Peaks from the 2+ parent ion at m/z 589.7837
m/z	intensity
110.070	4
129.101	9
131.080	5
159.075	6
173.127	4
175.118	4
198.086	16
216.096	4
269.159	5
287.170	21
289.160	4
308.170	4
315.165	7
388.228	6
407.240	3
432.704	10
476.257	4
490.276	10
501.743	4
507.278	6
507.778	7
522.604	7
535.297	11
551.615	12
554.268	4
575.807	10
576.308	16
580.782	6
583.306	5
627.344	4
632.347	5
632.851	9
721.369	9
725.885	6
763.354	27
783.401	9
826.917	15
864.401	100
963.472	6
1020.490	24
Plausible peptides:
  ASGVTC(nem)FVNR, high, 99%
Chemical formula: C50H79N15O16S | Explained intensity: 62% | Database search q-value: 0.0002 | Precursor neutral mass: 1177.553 Da | Residues whose order the peaks leave open: none
Fragment matches:
110.070	4	unknown
129.101	9	unknown
131.080	5	a2
159.075	6	b2
173.127	4	unknown
175.118	4	y1
198.086	16	b3-H2O
216.096	4	b3
269.159	5	unknown
287.170	21	a4
289.160	4	y2
308.170	4	unknown
315.165	7	b4
388.228	6	y3
407.240	3	unknown
432.704	10	y6++
476.257	4	unknown
490.276	10	unknown
501.743	4	y8-H2O++
507.278	6	unknown
507.778	7	unknown
522.604	7	unknown
535.297	11	y4
551.615	12	unknown
554.268	4	y9++
575.807	10	unknown
576.308	16	unknown
580.782	6	prec-H2O++
583.306	5	unknown
627.344	4	unknown
632.347	5	unknown
632.851	9	unknown
721.369	9	unknown
725.885	6	unknown
763.354	27	y5
783.401	9	unknown
826.917	15	unknown
864.401	100	y6
963.472	6	y7
1020.490	24	y8

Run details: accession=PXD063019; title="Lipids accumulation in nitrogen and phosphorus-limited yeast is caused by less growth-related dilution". The study covers Yarrowia lipolytica and Rhodotorula toruloides. Recorded for this sample: strain: IFO0880; material: cells; method: label-free data-dependent acquisition, Orbitrap Fusion Lumos. Digested with trypsin. Fragmented by HCD.